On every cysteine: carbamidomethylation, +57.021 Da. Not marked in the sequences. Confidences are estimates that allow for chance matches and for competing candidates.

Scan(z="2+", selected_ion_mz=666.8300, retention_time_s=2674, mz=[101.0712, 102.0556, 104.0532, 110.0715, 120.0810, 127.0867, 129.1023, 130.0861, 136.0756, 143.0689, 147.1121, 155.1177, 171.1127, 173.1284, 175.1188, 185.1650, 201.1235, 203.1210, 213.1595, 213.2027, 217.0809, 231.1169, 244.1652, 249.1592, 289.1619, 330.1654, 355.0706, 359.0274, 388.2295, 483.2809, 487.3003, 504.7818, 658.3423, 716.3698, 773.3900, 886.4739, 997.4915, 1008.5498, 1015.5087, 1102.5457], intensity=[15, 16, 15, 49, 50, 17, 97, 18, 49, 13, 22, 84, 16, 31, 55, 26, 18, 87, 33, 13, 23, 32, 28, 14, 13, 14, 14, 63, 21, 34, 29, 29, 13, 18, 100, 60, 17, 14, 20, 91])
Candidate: VMSELGNDVVNR
Estimated confidence: 99%
Chemical formula: C54H93N17O20S
Precursor error: -3.7 ppm
Source protein: Uncharacterized protein (DPMN_130619, A0A9D4K1F3)
Organism: Dreissena polymorpha
Measured neutral mass: 1331.645 Da
Peaks accounted for:
m/z 102.0556: imm E
m/z 104.0532: imm M
m/z 171.1127: LG internal
m/z 175.1188: y1
m/z 203.1210: a2
m/z 217.0809: SE internal
m/z 231.1169: b2
m/z 289.1619: y2
m/z 330.1654: SEL internal
m/z 388.2295: y3
m/z 487.3003: y4
m/z 716.3698: y6
m/z 773.3900: y7
m/z 886.4739: y8
m/z 1015.5087: y9
m/z 1102.5457: y10

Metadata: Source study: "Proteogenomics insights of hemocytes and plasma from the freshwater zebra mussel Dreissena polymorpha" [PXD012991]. In terms of species, the sample is from Dreissena polymorpha. The sample was digested using trypsin. The experiment used Q Exactive as its mass spectrometer.